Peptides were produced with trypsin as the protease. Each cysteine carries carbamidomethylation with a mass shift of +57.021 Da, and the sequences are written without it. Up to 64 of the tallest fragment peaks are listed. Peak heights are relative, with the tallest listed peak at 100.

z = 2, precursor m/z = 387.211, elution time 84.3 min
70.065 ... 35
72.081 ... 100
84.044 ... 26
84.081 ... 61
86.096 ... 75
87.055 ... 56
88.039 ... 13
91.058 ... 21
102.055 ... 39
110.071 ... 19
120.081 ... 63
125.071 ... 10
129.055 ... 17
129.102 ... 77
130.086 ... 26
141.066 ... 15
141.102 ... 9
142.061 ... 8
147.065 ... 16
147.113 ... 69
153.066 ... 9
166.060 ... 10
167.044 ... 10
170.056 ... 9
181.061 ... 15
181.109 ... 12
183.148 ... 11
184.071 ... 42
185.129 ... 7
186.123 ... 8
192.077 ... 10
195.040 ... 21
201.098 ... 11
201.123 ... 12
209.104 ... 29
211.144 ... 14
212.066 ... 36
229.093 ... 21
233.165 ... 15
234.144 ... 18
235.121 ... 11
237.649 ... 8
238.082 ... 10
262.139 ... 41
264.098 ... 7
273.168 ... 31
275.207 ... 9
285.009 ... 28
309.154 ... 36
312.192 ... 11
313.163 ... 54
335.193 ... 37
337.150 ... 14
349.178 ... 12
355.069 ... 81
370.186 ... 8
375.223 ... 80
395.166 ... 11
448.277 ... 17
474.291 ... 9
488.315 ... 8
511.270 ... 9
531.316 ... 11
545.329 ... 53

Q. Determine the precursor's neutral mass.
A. Using (m/z − 1.00728) × 2, the mass is 772.407 Da.

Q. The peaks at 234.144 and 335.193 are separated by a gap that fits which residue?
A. The match is threonine (T): gap 101.049, residue mass 101.048.

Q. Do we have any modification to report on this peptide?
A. No modifications to list.

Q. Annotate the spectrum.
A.
- 147.113: y1+ +K
- 234.144: y2+ +S
- 335.193: y3+ +T
- 448.277: y4+ +L
- 545.329: y5+ +P
- 273.168: y5++
- 229.093: b2+ +NN
- 129.102: y1-H2O+
- 130.086: y1-NH3+
- 212.066: b2-NH3+
- 87.055: a1+
- 201.098: a2+
- 312.192: internal PLT
- 70.065: imm P
- 84.081: imm K-NH3
- 86.096: imm L/I

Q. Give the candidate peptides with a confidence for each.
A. NNPLTSK
Confidence: 98%

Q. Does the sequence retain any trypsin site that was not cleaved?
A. No.

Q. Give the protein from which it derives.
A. Chemotaxis protein CheV1 (cheV1, O24864, Helicobacter pylori), residues 269 to 275.